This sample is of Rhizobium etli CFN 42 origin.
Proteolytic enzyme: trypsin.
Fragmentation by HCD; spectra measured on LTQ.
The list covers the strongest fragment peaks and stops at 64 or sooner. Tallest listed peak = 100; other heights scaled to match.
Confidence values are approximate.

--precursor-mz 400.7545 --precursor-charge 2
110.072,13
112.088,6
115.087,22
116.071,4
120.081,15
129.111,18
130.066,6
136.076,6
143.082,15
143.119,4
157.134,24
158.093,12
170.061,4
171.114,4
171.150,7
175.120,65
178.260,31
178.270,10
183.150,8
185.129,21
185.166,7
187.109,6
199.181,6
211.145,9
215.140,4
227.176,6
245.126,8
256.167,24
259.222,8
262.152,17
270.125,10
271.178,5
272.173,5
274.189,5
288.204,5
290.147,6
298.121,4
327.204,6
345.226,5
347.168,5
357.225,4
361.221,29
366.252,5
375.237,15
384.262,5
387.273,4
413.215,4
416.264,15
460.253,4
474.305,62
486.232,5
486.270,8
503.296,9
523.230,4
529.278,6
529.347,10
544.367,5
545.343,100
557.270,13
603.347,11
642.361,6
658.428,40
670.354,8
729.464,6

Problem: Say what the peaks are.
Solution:
  175.120 y1 +R
  262.152 y2 +S
  361.221 y3 +V
  474.305 y4 +L
  545.343 y5 +A
  658.428 y6 +L
  729.464 y7 +A
  143.082 b2 +AA
  256.167 b3 +L
  327.204 b4 +A
  158.093 y1-NH3
  245.126 y2-NH3
  115.087 a2
  157.134 int AL-CO
  185.129 int AL
  187.109 int VS
  112.088 imm R-NH3

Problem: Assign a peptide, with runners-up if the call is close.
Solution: AALALVSR - high, 99%

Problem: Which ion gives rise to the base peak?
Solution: It is y5 at m/z 545.343: the last 5 residues (ALVSR), charge 1+.

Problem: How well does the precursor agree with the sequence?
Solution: With a calculated m/z of 400.7531, the error comes to +3.6 ppm.